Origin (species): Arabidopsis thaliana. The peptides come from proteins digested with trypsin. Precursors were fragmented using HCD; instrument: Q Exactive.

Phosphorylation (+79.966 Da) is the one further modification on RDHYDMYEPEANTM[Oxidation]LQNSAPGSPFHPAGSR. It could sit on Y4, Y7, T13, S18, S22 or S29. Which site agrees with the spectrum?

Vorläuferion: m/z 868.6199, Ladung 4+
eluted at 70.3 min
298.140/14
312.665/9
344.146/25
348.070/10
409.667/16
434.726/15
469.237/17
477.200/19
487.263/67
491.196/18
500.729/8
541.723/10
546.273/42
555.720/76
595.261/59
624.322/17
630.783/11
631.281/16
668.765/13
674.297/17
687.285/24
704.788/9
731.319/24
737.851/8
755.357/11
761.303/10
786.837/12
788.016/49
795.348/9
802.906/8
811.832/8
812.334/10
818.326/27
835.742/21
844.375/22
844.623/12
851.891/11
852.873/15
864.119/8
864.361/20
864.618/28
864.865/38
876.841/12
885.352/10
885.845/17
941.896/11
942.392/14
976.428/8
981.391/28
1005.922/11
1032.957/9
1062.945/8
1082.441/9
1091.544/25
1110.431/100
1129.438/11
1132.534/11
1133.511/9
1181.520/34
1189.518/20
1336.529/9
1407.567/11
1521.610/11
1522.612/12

S22 carries the modification: RDHYDMYEPEANTM[Oxidation]LQNSAPGS[Phospho]PFHPAGSR. Localization to S22 is in line with y11²⁺ at 595.261, y12²⁺ at 630.783 and y11 at 1189.518; localization to S18 is not. Agreement with y8²⁺ at 434.726, y5 at 487.263 and y6 at 624.322 is found for S22 but not for S29. Putting the modification on S22 matches y11²⁺ at 595.261, y14²⁺ at 731.319 and y11 at 1189.518; putting it on T13 does not.

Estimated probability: 0.99
Annotation: int(PEA) (298.14) | y6²⁺ (312.67) | b5²⁺ (344.15) | b6²⁺ (409.67) | y8²⁺ (434.73) | y9-H3PO4²⁺ (469.24) | y5 (487.26) | b7²⁺ (491.20) | y11-H3PO4²⁺ (546.27) | b8²⁺ (555.72) | y11²⁺ (595.26) | y6 (624.32) | y12²⁺ (630.78) | y12²⁺ iso1 (631.28) | b10²⁺ (668.77) | y13²⁺ (674.30) | b5 (687.29) | y14²⁺ (731.32) | b12²⁺ (761.30) | y15-NH3²⁺ (786.84) | y22³⁺ (788.02) | y15²⁺ (795.35) | y16-H3PO4²⁺ (802.91) | b13²⁺ (811.83) | b13²⁺ iso1 (812.33) | b6 (818.33) | y16²⁺ (851.89) | parent-H2O⁴⁺ (864.12) | parent-NH3⁴⁺ (864.36) | parent-NH3⁴⁺ iso1 (864.62) | parent-NH3⁴⁺ iso2 (864.87) | b14-NH3²⁺ (876.84) | b14²⁺ (885.35) | b15²⁺ (941.90) | b15²⁺ iso1 (942.39) | b7 (981.39) | b16²⁺ (1005.92) | y19²⁺ (1032.96) | b17²⁺ (1062.95) | a8 (1082.44) | y11-H3PO4 (1091.54) | b8 (1110.43) | y22-H3PO4²⁺ (1132.53) | y22²⁺ (1181.52) | y11 (1189.52) | b10 (1336.53) | b11 (1407.57) | b12 (1521.61) | b12 iso1 (1522.61)